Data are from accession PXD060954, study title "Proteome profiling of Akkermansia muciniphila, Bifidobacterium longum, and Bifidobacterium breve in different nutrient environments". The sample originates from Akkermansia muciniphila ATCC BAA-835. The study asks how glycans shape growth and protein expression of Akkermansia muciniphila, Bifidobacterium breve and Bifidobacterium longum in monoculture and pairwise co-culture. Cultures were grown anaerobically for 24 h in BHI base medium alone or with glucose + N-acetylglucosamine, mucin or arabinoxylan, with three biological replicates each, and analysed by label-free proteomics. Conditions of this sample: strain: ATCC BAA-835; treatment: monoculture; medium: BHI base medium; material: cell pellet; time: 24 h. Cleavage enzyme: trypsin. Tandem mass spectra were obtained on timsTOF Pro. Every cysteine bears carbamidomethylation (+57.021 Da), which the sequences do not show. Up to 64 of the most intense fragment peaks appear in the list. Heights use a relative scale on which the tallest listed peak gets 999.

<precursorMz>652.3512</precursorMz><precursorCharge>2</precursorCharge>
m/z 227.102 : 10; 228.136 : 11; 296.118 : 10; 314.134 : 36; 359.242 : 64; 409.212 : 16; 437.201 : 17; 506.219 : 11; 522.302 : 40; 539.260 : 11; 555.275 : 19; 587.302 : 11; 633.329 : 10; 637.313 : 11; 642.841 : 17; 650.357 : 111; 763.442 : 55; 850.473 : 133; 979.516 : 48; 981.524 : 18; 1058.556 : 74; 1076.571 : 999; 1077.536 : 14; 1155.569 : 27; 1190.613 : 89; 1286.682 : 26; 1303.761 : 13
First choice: LNPESLQYLAR
How sure: high
PTMs: none
Matched intensity: 91%
Bond coverage: 9 of 10
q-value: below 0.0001
Protein: von Willebrand factor type A (Amuc_1777, B2UMN9)
Location: 256-266
Organism: Akkermansia muciniphila
Precursor neutral mass: 1302.688 Da
Order not fixed by the main ion series: A10-R11
What each peak is: internal PE 227.102, b2 228.136, internal PES 314.134, y3 359.242, b4-NH3 437.201, y4 522.302, internal PESLQ 555.275, y10-NH3^2+ 587.302, y5-NH3 633.329, b6-NH3 637.313, y5 650.357, y6 763.442, y7 850.473, y8 979.516, b9 1058.556, y9 1076.571, y10 1190.613